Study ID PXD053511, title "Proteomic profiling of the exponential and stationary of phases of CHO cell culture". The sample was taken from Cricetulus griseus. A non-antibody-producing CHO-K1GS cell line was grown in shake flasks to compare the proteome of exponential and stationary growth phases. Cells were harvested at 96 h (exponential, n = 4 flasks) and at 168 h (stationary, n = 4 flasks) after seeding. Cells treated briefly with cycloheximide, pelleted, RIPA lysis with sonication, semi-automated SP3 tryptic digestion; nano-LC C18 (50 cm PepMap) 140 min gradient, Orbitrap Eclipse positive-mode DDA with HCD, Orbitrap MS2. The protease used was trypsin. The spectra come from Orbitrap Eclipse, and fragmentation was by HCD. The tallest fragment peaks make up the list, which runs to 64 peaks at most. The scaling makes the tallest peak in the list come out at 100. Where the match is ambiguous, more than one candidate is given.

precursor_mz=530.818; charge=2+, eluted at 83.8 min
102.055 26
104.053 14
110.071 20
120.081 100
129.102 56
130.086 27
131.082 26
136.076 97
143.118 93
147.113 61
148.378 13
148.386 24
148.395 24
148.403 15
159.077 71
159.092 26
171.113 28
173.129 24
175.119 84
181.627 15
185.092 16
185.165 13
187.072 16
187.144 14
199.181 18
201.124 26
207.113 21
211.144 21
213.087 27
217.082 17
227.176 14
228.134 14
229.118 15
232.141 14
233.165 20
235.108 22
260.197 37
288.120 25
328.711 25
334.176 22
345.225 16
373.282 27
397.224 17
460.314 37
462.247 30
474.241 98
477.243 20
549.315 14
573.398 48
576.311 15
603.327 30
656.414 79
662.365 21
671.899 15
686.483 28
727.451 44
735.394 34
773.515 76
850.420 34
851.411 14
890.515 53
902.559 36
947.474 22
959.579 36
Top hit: TGESILSLLK
Certainty: high
Lower-ranked matches: -
Modifications: none; Molecular formula: C47H85N11O16; Theoretical neutral mass: 1059.6176 Da; Matched intensity: 30%; Backbone bonds with an ion: 9 of 9; Precursor neutral mass: 1059.621 Da; Order not shown by the fragments: none
Explained peaks:
102.055 26 E immonium
104.053 14 unknown
110.071 20 unknown
120.081 100 unknown
129.102 56 y1-H2O
130.086 27 y1-NH3
131.082 26 a2
136.076 97 unknown
143.118 93 unknown
147.113 61 y1
148.378 13 unknown
148.386 24 unknown
148.395 24 unknown
148.403 15 unknown
159.077 71 b2
159.092 26 unknown
171.113 28 unknown
173.129 24 unknown
175.119 84 unknown
181.627 15 unknown
185.092 16 unknown
185.165 13 unknown
187.072 16 unknown
187.144 14 unknown
199.181 18 unknown
201.124 26 unknown
207.113 21 unknown
211.144 21 unknown
213.087 27 unknown
217.082 17 unknown
227.176 14 unknown
228.134 14 unknown
229.118 15 unknown
232.141 14 unknown
233.165 20 unknown
235.108 22 unknown
260.197 37 y2
288.120 25 b3
328.711 25 unknown
334.176 22 unknown
345.225 16 unknown
373.282 27 y3
397.224 17 unknown
460.314 37 y4
462.247 30 unknown
474.241 98 unknown
477.243 20 unknown
549.315 14 unknown
573.398 48 y5
576.311 15 unknown
603.327 30 unknown
656.414 79 unknown
662.365 21 unknown
671.899 15 unknown
686.483 28 y6
727.451 44 unknown
735.394 34 unknown
773.515 76 y7
850.420 34 unknown
851.411 14 unknown
890.515 53 unknown
902.559 36 y8
947.474 22 unknown
959.579 36 y9